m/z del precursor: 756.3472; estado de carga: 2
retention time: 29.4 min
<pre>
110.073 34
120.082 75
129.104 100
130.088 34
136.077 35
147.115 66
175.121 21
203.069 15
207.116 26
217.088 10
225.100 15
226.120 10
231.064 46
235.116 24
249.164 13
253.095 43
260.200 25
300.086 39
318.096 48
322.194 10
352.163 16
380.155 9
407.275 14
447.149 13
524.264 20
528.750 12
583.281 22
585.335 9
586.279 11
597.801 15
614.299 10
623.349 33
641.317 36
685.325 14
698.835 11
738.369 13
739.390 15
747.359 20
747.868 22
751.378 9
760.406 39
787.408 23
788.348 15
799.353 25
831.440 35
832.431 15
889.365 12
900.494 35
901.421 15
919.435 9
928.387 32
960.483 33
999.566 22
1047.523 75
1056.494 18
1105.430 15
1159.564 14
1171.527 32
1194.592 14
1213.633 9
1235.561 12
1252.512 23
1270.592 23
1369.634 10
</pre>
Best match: DDSFSEAHSEFLK
Certainty: almost certain
Modified residues: none; Monoisotopic mass: 1510.6576 Da; Error: +14.7 ppm; Bonds covered: 11 of 12; From protein: Protein disulfide-isomerase A3 (PDIA3, P30101); Species: Homo sapiens; Precursor neutral mass: 1510.680 Da; Residues the ladder does not order: S9-E10
Fragment annotation:
* 110.07 = immonium H
* 120.08 = immonium F
* 129.10 = y1-H2O
* 130.09 = y1-NH3
* 147.12 = y1
* 203.07 = a2
* 225.10 = int HS
* 231.06 = b2
* 260.20 = y2
* 300.09 = b3-H2O
* 318.10 = b3
* 524.26 = y9(2+)
* 597.80 = y10(2+)
* 623.35 = y5
* 641.32 = y11(2+)
* 698.84 = y12(2+)
* 760.41 = y6
* 831.44 = y7
* 960.48 = y8
* 1047.52 = y9
* 1105.43 = b10
* 1194.59 = y10

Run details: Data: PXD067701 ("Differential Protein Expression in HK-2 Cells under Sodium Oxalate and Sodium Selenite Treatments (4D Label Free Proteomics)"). Derived from Homo sapiens. Sample details: strain: HK-2; material: cells. Protease for the digest: trypsin. How were the spectra acquired? On Q Exactive, using HCD.